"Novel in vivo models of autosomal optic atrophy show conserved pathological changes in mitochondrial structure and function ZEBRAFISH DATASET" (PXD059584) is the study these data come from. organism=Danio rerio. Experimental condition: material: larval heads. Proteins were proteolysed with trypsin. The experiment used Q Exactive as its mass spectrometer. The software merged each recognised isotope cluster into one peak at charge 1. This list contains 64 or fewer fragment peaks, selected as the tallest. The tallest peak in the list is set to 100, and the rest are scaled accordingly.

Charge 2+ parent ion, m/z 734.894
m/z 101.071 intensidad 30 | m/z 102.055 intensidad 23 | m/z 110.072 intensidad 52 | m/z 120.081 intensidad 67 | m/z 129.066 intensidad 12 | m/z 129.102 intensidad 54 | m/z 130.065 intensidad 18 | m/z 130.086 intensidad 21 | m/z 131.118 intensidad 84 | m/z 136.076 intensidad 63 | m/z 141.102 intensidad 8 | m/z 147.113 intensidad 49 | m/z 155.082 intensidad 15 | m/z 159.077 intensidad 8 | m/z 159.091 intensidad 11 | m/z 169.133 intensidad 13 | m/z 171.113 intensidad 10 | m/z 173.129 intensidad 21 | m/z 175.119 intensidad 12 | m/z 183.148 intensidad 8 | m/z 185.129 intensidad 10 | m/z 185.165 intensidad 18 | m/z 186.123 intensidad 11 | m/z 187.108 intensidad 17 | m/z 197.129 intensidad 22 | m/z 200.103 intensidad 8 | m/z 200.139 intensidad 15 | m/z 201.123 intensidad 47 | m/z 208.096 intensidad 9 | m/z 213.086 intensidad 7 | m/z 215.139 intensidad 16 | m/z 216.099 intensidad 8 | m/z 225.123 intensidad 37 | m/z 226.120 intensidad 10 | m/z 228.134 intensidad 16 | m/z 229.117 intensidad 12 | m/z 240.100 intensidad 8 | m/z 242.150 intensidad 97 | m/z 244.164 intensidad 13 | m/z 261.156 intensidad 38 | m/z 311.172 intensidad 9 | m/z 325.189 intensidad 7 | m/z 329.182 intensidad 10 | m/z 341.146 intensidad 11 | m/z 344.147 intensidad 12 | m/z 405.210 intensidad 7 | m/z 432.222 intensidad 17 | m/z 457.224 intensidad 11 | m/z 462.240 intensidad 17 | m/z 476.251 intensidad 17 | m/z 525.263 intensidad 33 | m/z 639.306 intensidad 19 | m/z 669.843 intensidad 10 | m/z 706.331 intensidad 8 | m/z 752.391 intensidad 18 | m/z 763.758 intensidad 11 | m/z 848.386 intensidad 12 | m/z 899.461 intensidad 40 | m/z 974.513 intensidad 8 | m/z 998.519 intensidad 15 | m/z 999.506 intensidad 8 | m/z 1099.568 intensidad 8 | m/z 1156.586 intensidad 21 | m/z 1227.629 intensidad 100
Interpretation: LQAGTVFINTYNK
Estimated confidence: 99%
Chemical formula: C67H105N17O20; Matched intensity: 63%; Bond coverage: 10 of 12; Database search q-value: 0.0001; From protein: 10-formyltetrahydrofolate dehydrogenase (aldh1l1, E3NZ06); Residues: 854-866; Order not shown by the fragments: L1-Q2, T10-Y11
Peak identities:
m/z 101.071 intensidad 30 <Imm-Q> | m/z 102.055 intensidad 23 <none> | m/z 110.072 intensidad 52 <none> | m/z 120.081 intensidad 67 <Imm-F> | m/z 129.066 intensidad 12 <internal AG> | m/z 129.102 intensidad 54 <y(1)-H2O+> | m/z 130.065 intensidad 18 <none> | m/z 130.086 intensidad 21 <y(1)-NH3+> | m/z 131.118 intensidad 84 <none> | m/z 136.076 intensidad 63 <Imm-Y> | m/z 141.102 intensidad 8 <none> | m/z 147.113 intensidad 49 <y(1)+> | m/z 155.082 intensidad 15 <none> | m/z 159.077 intensidad 8 <internal GT> | m/z 159.091 intensidad 11 <none> | m/z 169.133 intensidad 13 <none> | m/z 171.113 intensidad 10 <none> | m/z 173.129 intensidad 21 <internal TV-CO> | m/z 175.119 intensidad 12 <none> | m/z 183.148 intensidad 8 <none> | m/z 185.129 intensidad 10 <none> | m/z 185.165 intensidad 18 <none> | m/z 186.123 intensidad 11 <none> | m/z 187.108 intensidad 17 <none> | m/z 197.129 intensidad 22 <none> | m/z 200.103 intensidad 8 <internal QA> | m/z 200.139 intensidad 15 <internal IN-CO> | m/z 201.123 intensidad 47 <internal TV> | m/z 208.096 intensidad 9 <none> | m/z 213.086 intensidad 7 <none> | m/z 215.139 intensidad 16 <none> | m/z 216.099 intensidad 8 <internal NT> | m/z 225.123 intensidad 37 <b(2)-NH3+> | m/z 226.120 intensidad 10 <none> | m/z 228.134 intensidad 16 <internal IN> | m/z 229.117 intensidad 12 <none> | m/z 240.100 intensidad 8 <none> | m/z 242.150 intensidad 97 <b(2)+> | m/z 244.164 intensidad 13 <none> | m/z 261.156 intensidad 38 <y(2)+> | m/z 311.172 intensidad 9 <internal INT-H2O> | m/z 325.189 intensidad 7 <none> | m/z 329.182 intensidad 10 <internal INT> | m/z 341.146 intensidad 11 <none> | m/z 344.147 intensidad 12 <none> | m/z 405.210 intensidad 7 <internal GTVF> | m/z 432.222 intensidad 17 <none> | m/z 457.224 intensidad 11 <none> | m/z 462.240 intensidad 17 <none> | m/z 476.251 intensidad 17 <internal FINT> | m/z 525.263 intensidad 33 <y(4)+> | m/z 639.306 intensidad 19 <y(5)+> | m/z 669.843 intensidad 10 <y(12)-NH3++> | m/z 706.331 intensidad 8 <none> | m/z 752.391 intensidad 18 <y(6)+> | m/z 763.758 intensidad 11 <none> | m/z 848.386 intensidad 12 <none> | m/z 899.461 intensidad 40 <y(7)+> | m/z 974.513 intensidad 8 <none> | m/z 998.519 intensidad 15 <y(8)+> | m/z 999.506 intensidad 8 <none> | m/z 1099.568 intensidad 8 <y(9)+> | m/z 1156.586 intensidad 21 <y(10)+> | m/z 1227.629 intensidad 100 <y(11)+>